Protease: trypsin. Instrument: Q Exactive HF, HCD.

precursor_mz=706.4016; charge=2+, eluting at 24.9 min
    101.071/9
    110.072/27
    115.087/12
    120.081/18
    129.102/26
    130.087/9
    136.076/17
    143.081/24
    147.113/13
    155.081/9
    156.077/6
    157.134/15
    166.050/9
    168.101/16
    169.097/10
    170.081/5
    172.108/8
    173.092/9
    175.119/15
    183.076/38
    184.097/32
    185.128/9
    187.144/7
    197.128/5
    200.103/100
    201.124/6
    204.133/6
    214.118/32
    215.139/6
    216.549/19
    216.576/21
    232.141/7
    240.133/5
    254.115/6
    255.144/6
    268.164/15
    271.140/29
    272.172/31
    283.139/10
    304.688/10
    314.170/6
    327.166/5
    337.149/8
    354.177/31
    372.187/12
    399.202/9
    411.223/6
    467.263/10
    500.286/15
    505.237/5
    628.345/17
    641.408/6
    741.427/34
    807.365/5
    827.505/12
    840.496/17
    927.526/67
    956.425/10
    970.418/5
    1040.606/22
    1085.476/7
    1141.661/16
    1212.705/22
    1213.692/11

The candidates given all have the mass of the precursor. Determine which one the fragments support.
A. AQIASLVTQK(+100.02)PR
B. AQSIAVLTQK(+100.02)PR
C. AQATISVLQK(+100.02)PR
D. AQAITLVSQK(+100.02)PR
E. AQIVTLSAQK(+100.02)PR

C (AQATISVLQK(+100.02)PR).

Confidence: 99%
Fragment ions: 101.071 -> imm Q, 155.081 -> AT-H2O internal, 172.108 -> a2, 173.092 -> AT internal, 175.119 -> y1, 183.076 -> b2-NH3, 187.144 -> TI-CO internal, 197.128 -> TI-H2O internal, 200.103 -> b2, 201.124 -> IS internal, 215.139 -> TI internal, 254.115 -> b3-NH3, 255.144 -> y2-NH3, 271.140 -> b3, 272.172 -> y2, 354.177 -> b4-H2O, 372.187 -> b4, 467.263 -> b5-H2O, 500.286 -> y3, 628.345 -> y4, 741.427 -> y5, 840.496 -> y6, 927.526 -> y7, 1040.606 -> y8, 1141.661 -> y9, 1212.705 -> y10